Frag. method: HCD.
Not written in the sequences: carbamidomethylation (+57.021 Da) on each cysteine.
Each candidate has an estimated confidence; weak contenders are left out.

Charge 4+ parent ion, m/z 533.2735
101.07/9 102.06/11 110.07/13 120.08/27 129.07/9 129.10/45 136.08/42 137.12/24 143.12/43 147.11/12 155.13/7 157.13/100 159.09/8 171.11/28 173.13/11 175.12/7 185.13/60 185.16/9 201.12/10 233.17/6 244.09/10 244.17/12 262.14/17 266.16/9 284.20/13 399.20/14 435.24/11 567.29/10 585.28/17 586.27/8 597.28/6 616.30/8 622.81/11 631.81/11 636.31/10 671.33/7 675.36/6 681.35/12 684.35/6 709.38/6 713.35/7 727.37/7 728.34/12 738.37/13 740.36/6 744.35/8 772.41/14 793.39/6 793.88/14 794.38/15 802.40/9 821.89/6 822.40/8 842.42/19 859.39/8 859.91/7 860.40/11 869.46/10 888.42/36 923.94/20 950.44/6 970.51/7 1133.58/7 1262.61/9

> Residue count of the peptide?
Residue count: 19.

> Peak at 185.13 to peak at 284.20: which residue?
Spacing 99.07 -> valine (V), residue mass 99.07.

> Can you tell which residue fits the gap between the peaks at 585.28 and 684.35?
With a residue mass of 99.07, valine (V) matches the gap of 99.07.

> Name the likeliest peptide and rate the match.
AIVAGDQNVEYKGTVWHKD
Posterior probability: 99%

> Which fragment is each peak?
a(2) = 157.13, b(2) = 185.13, int. VA-CO = 143.12, Y immonium = 136.08, y(15)(2+) = 888.42, int. VA = 171.11, y(16)(2+) = 923.94, y(7) = 842.42, y(4) = 585.28, y(2) = 262.14, y(13)-NH3(2+) isotope = 794.38, y(3) = 399.20, y(13)-NH3(2+) = 793.88, H immonium = 110.07, b(3) = 284.20, y(12)(2+) = 738.37, y(11)(2+) = 681.35, y(10)-H2O(2+) = 622.81, E immonium = 102.06, y(10)(2+) = 631.81, int. TV-CO = 173.13, int. TV = 201.12, b(12)-NH3(2+) = 636.31, int. DQ = 244.09, y(9)(2+) = 567.29, Q immonium = 101.07, y(13)(2+) = 802.40, int. AG = 129.07, int. HK = 266.16, y(10) = 1262.61, W immonium = 159.09, y(16)(3+) = 616.30, y(14)(2+) = 859.91, y(8) = 970.51, y(9) = 1133.58, y(5) = 684.35, y(13)-H2O(2+) = 793.39

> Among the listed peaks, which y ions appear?
y2, y3, y4, y5, y7, y8, y9, y10, y11, y12, y13, y14, y15 and y16.

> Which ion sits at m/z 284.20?
Identity of m/z 284.20: b(3) - the first 3 residues (AIV), charge 1+.

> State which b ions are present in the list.
b2 and b3.

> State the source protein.
Four and a half LIM domains protein 1 (FHL1, Q13642), residues 107 to 125.